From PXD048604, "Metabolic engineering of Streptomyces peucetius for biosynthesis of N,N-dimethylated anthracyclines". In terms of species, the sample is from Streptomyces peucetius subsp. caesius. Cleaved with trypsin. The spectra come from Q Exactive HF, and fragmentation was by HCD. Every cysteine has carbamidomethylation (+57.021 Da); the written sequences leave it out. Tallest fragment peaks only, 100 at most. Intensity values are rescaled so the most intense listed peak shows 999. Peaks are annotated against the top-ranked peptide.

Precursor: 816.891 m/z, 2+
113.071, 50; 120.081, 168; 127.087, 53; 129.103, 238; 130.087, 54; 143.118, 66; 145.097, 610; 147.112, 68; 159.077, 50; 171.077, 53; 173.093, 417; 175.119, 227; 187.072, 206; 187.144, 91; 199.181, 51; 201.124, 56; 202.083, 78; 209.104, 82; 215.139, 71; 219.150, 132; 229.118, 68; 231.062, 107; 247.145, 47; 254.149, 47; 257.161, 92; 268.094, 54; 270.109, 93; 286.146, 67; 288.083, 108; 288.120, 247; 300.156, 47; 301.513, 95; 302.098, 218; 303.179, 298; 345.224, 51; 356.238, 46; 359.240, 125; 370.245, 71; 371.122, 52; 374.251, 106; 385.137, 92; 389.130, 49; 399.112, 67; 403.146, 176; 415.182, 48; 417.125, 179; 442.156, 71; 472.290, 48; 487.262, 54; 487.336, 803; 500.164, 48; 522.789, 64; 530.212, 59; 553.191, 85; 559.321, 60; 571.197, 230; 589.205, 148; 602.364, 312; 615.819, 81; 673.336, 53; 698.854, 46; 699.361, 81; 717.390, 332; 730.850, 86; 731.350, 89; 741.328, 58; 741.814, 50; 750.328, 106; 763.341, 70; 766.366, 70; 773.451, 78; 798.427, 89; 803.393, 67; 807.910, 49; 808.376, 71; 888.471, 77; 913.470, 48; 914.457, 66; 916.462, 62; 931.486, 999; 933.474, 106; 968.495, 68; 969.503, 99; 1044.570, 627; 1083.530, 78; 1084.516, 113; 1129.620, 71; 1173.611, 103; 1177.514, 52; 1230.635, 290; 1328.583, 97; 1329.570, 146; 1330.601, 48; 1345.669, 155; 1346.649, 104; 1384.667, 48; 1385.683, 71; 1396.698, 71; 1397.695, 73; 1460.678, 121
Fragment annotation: y(1) +K = 147.112, y(3) +RA = 374.251, y(4) +L = 487.336, y(5) +D = 602.364, y(6) +D = 717.390, y(8) +DV = 931.486, y(9) +I = 1044.570, y(9)²⁺ = 522.789, y(10) +E = 1173.611, y(11) +G = 1230.635, y(11)²⁺ = 615.819, y(12) +D = 1345.669, y(12)²⁺ = 673.336, y(13) +D = 1460.678, y(13)²⁺ = 730.850, y(14)²⁺ +A = 766.366, b(2) +TA = 173.093, b(3) +D = 288.120, b(4) +D = 403.146, b(6) +GE = 589.205, y(1)-H2O = 129.103, y(1)-NH3 = 130.087, y(2)-NH3 = 201.124, y(8)-H2O = 913.470, y(8)-NH3 = 914.457, b(3)-H2O = 270.109, b(4)-H2O = 385.137, b(5)-H2O = 442.156, b(6)-H2O = 571.197, a(2) = 145.097, p-NH3²⁺ = 808.376, int(AD-CO) = 159.077, int(AD) = 187.072, int(ID) = 229.118, int(DD) = 231.062, int(DDG) = 288.083, int(GEI) = 300.156, int(ADD) = 302.098, int(DGEI) = 415.182, int(DDGE) = 417.125, y(13)²⁺+i = 731.350
Sequences that fit: {"TADDGEIDVDDLRAK": "secure"}
Modifications: none | Elemental formula: C66H109N19O29 | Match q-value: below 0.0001 | Source protein: Glycine dehydrogenase (decarboxylating) (gcvP, A0ABY6I1X6) | Neutral mass: 1631.767 Da | Order taken from the database: D8-V9, R13-A14